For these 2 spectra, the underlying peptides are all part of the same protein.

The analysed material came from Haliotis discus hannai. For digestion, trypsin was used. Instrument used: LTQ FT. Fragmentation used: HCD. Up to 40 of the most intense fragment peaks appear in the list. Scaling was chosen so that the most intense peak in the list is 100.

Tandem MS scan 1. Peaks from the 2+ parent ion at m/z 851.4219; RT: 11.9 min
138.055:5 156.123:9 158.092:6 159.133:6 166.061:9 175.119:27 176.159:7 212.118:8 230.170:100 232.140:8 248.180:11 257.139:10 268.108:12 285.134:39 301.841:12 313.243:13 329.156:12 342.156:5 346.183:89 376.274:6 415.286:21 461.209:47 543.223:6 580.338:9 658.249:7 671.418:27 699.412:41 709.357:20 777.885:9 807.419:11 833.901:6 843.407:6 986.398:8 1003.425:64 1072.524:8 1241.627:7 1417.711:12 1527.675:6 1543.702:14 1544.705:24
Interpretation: FHGK[TMT6plex]PGLC[Carbamidomethyl]DDNGR
P(correct): 99%
Fragment matches:
  230.170 tag ion
  346.183 y3
  1003.425 y9
  461.209 y4
  699.412 b4
  285.134 b2
  175.119 y1
  671.418 a4
  415.286 GK[TMT6plex] internal
  709.357 y11²⁺
  1417.711 y11
  329.156 y3-NH3
  257.139 a2
  777.885 y12²⁺
  986.398 y9-NH3
  232.140 y2
  658.249 PGLC[Carbamidomethyl]DD internal
  1241.627 b9
  158.092 y1-NH3
  543.223 PGLC[Carbamidomethyl]D internal
  342.156 b3

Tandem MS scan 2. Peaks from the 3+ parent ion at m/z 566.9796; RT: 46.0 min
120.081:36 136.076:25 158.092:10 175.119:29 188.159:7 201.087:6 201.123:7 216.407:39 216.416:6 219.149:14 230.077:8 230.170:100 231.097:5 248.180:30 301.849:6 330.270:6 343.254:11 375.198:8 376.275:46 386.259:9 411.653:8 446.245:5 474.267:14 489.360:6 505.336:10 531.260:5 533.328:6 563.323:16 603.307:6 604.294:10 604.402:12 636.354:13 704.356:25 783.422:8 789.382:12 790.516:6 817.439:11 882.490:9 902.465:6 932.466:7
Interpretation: VFK[TMT6plex]YDITEVAER
P(correct): 99%
Fragment matches:
  230.170 tag ion
  120.081 F immonium
  175.119 y1
  704.356 y6
  136.076 Y immonium
  219.149 a2
  474.267 y4
  636.354 K[TMT6plex]YD internal
  604.402 b3
  817.439 y7
  158.092 y1-NH3
  882.490 b5
  783.422 FK[TMT6plex]YD internal
  375.198 y3
  932.466 y8
  603.307 y5

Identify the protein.
Hemocyanin type 2 (A0A7R6MNQ8).